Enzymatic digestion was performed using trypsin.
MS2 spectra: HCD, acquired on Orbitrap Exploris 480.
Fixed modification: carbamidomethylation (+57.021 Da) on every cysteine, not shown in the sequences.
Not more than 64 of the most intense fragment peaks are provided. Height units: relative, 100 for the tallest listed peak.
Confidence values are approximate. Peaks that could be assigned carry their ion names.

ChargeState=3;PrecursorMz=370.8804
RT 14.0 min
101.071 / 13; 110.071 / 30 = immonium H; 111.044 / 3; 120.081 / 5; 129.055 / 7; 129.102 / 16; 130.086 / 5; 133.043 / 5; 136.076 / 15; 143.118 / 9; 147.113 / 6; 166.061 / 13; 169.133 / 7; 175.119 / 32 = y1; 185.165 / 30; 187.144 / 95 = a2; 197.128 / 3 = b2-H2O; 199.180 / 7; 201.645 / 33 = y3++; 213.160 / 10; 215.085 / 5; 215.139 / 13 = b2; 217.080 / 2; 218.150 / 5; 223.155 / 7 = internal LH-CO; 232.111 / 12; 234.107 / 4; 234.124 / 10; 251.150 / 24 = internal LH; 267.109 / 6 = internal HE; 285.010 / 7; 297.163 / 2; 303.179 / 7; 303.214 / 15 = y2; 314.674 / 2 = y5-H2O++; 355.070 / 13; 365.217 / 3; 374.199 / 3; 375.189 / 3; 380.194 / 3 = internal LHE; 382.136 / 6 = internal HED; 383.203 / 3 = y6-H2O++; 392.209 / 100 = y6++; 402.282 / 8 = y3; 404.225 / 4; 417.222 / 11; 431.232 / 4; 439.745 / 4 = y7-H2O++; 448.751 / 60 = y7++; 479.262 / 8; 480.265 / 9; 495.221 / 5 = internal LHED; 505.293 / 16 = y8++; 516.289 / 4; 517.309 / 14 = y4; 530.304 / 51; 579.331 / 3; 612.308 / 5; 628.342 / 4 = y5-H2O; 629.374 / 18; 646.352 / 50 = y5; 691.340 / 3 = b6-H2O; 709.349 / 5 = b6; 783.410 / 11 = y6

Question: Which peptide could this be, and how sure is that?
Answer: TLLHEDVKR (99%)